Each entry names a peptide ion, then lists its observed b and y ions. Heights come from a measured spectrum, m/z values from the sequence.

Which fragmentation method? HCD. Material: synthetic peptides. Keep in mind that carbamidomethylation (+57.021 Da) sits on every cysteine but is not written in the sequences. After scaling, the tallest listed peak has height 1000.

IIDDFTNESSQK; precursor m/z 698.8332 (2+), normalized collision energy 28
• 147.113 → 30 = y1,
• 227.175 → 340 = b2,
• 275.171 → 20 = y2,
• 342.202 → 90 = b3,
• 362.203 → 80 = y3,
• 449.235 → 150 = y4,
• 457.229 → 80 = b4,
• 578.278 → 60 = y5,
• 604.298 → 10 = b5,
• 642.291 → 30 = y11^2,
• 692.321 → 140 = y6,
• 793.369 → 260 = y7,
• 940.437 → 170 = y8,
• 1055.464 → 180 = y9,
• 1170.491 → 1000 = y10,
• 1283.575 → 130 = y11

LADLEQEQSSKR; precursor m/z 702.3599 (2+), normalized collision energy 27
• 175.119 → 222 = y1,
• 185.128 → 222 = b2,
• 300.155 → 778 = b3,
• 413.239 → 111 = b4,
• 477.278 → 222 = y4,
• 542.282 → 222 = b5,
• 552.786 → 667 = y9^2,
• 605.337 → 333 = y5,
• 610.299 → 1000 = y10^2,
• 645.818 → 667 = y11^2,
• 734.379 → 444 = y6,
• 862.438 → 778 = y7,
• 991.480 → 778 = y8,
• 1104.564 → 222 = y9,
• 1219.591 → 333 = y10

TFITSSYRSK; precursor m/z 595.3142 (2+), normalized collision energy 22
• 147.113 → 20 = y1,
• 234.145 → 50 = y2,
• 249.123 → 960 = b2,
• 362.207 → 320 = b3,
• 390.246 → 30 = y3,
• 414.714 → 80 = y7^2,
• 463.255 → 150 = b4,
• 471.256 → 920 = y8^2,
• 544.790 → 150 = y9^2,
• 550.287 → 30 = b5,
• 553.309 → 110 = y4,
• 640.341 → 220 = y5,
• 727.373 → 400 = y6,
• 828.421 → 1000 = y7,
• 941.505 → 590 = y8,
• 956.484 → 40 = b8,
• 1043.516 → 20 = b9